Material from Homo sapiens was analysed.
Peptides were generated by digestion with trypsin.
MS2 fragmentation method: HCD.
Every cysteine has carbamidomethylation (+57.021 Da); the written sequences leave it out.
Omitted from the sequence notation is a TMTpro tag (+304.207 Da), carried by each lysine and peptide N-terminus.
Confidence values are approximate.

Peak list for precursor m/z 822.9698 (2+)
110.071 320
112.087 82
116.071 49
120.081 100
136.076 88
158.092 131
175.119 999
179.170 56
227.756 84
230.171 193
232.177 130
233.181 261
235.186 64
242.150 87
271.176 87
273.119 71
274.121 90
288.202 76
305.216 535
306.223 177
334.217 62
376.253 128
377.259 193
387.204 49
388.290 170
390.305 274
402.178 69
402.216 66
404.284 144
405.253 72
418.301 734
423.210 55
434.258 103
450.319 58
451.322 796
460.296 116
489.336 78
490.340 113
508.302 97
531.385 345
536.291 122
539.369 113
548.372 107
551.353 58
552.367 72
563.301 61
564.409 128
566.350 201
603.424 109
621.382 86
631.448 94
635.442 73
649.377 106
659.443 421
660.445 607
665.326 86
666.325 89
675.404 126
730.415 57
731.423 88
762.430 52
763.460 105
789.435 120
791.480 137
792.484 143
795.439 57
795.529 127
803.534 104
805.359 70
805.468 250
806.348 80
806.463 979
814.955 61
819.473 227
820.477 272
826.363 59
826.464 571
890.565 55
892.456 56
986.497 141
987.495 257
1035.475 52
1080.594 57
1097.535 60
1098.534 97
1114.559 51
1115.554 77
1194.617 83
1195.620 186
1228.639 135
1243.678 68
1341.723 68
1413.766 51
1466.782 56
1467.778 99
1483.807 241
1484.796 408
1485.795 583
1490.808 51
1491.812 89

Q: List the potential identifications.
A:
1) LLQCPYDK | 0.95

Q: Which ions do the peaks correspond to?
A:
136.076	imm. Y
305.216	whole tag
390.305	a1
418.301	b1
451.322	y1
531.385	b2
566.350	y2
631.448	a3
659.443	b3
791.480	a4
819.473	b4
826.464	y4
986.497	y5
1097.535	y6-NH3
1114.559	y6
1194.617	b7

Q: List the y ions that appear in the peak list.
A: y1, y2, y4, y5 and y6.